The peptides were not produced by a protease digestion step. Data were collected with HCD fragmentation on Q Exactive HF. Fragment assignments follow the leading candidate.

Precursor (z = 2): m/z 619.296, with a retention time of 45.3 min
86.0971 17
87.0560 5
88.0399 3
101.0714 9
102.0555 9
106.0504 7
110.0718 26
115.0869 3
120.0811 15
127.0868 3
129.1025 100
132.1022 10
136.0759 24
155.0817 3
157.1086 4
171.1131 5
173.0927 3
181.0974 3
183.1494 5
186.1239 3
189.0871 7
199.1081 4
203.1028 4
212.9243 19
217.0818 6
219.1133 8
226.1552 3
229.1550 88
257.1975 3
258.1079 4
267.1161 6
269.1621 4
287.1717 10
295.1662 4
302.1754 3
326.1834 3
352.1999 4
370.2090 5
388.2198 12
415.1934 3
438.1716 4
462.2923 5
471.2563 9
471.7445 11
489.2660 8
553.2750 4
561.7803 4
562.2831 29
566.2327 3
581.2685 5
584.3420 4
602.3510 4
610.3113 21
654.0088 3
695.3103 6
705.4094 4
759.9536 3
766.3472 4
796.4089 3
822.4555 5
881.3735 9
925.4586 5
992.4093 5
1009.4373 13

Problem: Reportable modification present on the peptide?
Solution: No, none.

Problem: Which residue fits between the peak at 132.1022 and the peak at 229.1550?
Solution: It works out to 97.0528, which fits proline (P) (residue mass 97.0528).

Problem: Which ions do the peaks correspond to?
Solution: y1 at 132.1022, y2 at 229.1550, b2 at 217.0818, b5 at 581.2685, b6 at 695.3103, b7 at 766.3472, b8 at 881.3735, b9 at 1009.4373, b9-NH3 at 992.4093, a2 at 189.0871, a5 at 553.2750, internal-HNAD at 438.1716, L/I immonium at 86.0971, N immonium at 87.0560, D immonium at 88.0399, Q immonium at 101.0714, E immonium at 102.0555, H immonium at 110.0718

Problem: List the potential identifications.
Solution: SENLHNADQPL
Assignment confidence: 99%

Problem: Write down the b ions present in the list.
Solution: b2, b5, b6, b7, b8 and b9.

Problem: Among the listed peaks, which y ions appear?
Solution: y1 and y2.

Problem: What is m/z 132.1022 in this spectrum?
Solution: Identity of m/z 132.1022: y1 - the last residue (L), charge 1+.